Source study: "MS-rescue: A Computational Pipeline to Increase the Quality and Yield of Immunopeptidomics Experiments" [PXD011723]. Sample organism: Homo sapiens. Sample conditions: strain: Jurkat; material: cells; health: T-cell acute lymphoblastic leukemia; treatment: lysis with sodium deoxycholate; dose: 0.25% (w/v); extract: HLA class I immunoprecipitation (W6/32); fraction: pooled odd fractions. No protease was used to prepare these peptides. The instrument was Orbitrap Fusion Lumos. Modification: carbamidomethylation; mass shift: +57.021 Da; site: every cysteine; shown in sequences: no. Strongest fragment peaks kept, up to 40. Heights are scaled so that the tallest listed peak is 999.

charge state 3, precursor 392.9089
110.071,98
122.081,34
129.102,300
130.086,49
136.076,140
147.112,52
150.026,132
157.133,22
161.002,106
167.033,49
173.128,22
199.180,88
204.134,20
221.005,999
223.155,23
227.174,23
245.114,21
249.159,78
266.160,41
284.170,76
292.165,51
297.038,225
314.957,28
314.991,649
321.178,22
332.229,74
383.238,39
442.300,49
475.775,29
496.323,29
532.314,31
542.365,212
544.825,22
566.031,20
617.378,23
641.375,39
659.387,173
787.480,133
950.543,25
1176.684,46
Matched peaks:
147.11: y1+ +K
284.17: y2+ +H
383.24: y3+ +V
496.32: y4+ +I
659.39: y5+ +Y
787.48: y6+ +K
950.54: y7+ +Y
475.78: y7++
532.31: y8++ +L
227.17: b2+ +LL
129.10: y1-H2O+
130.09: y1-NH3+
266.16: y2-H2O+
199.18: a2+
110.07: immonium H
136.08: immonium Y
Peptide: LLYKYIVHK
Assignment confidence: high
Next best: none found
Theoretical neutral mass: 1175.7067 Da | Intensity explained: 31% | Cleavages seen: 8 of 8 | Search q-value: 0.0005 | Precursor neutral mass: 1175.705 Da | Order not shown by the fragments: none